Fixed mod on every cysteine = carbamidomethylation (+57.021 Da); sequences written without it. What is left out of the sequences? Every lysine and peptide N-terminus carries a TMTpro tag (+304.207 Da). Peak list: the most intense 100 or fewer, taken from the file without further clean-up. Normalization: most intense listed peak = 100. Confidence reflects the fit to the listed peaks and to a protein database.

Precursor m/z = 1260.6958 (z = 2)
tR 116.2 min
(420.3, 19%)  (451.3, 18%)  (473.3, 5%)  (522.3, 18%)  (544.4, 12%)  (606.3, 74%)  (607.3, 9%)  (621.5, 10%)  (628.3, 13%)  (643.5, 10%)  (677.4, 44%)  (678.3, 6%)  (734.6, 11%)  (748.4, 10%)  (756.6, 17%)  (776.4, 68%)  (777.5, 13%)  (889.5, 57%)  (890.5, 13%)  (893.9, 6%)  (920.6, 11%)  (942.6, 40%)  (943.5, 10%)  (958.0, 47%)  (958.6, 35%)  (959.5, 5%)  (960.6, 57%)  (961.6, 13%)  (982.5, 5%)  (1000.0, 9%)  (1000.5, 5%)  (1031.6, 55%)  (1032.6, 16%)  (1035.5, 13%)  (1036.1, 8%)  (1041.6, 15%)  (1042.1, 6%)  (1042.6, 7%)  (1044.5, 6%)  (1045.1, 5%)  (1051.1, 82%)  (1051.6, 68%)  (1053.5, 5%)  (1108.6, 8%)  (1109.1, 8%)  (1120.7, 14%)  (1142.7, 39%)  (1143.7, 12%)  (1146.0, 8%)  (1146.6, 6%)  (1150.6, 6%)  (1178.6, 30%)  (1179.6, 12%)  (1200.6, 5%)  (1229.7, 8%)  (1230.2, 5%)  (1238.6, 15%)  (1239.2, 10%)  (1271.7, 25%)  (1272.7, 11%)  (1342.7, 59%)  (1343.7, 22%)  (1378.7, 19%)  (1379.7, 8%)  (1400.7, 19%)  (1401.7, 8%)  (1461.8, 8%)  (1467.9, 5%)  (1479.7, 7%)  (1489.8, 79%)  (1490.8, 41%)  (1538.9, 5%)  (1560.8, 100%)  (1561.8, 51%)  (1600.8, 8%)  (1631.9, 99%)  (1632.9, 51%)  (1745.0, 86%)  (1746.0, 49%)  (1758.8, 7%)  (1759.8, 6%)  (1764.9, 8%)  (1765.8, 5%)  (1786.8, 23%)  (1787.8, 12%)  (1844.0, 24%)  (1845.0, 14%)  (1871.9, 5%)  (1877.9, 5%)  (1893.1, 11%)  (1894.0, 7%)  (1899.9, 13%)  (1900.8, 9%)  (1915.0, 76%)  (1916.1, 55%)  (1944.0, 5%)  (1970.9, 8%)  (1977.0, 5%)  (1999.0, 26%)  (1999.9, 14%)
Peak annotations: -
Likeliest peptide: none found

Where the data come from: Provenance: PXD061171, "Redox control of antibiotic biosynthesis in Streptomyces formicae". organism=Streptomyces formicae. Sample conditions: material: whole-cell biomass; medium: SFM agar; time: 5 days growth. Protease for the digest: trypsin. Acquisition: CID on Orbitrap Eclipse. MS2 resolution: low (0.5 m/z tolerance).